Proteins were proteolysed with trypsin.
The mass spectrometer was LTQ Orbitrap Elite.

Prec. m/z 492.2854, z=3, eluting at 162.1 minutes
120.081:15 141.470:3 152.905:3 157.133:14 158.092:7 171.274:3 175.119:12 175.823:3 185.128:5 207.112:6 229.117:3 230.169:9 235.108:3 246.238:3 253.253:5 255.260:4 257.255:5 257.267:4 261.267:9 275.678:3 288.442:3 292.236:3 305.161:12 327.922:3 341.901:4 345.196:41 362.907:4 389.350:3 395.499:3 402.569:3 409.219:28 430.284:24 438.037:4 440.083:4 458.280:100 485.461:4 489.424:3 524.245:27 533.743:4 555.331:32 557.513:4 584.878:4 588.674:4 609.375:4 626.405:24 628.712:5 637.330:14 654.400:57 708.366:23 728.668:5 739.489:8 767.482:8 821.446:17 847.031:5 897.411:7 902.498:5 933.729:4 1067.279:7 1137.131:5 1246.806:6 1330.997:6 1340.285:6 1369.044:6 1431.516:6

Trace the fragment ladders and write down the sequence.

With a charge of 3+, the precursor at m/z 492.2854 amounts to 1473.834 Da as a neutral molecule.

From the C-terminus, the y series, with water plus one proton (19.018) as its origin:
y1 175.119: +156.101 = R
y3 409.219: +234.100 = maybe A + Y, or F + S, or H + P; order not shown
y4 524.245: +115.026 = D
y5 637.330: +113.085 = L/I
y6 708.366: +71.036 = A
y7 821.446: +113.080 = L/I
Gap between the last y ion and the whole peptide (MH+): 653.40 = residues left unassigned

b series from the N-terminal end, starting value H+ (1.007):
b1 345.196: +344.189 = D with the terminal +229.16
b2 458.280: +113.084 = L/I
b3 555.331: +97.051 = P
b4 654.400: +99.069 = V
b5 767.482: +113.082 = L/I

The steps fix [+229.1629]-DLPVLALD[234.100]R, where a mass stands for residues that they leave open. L stands for leucine or isoleucine, which have the same mass.

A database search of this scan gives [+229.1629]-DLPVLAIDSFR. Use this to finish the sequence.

- SF: calculated 234.100, observed 234.100
Its calculated mass is 1473.839 Da, and the precursor gives 1473.834.

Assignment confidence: near certain
Annotated peaks: y1 at 175.119 | y3 at 409.219 | y4 at 524.245 | y5 at 637.330 | y6 at 708.366 | y7 at 821.446 | b1 at 345.196 | b2 at 458.280 | b3 at 555.331 | b4 at 654.400 | b5 at 767.482 | y1-NH3 at 158.092 | y2-NH3 at 305.161 | a2 at 430.284 | a4 at 626.405 | a5 at 739.489 | internal LA-CO at 157.133 | internal LA at 185.128 | internal SF-CO at 207.112 | internal ID at 229.117 | internal SF at 235.108 | imm. F at 120.081 | tag ion at 230.169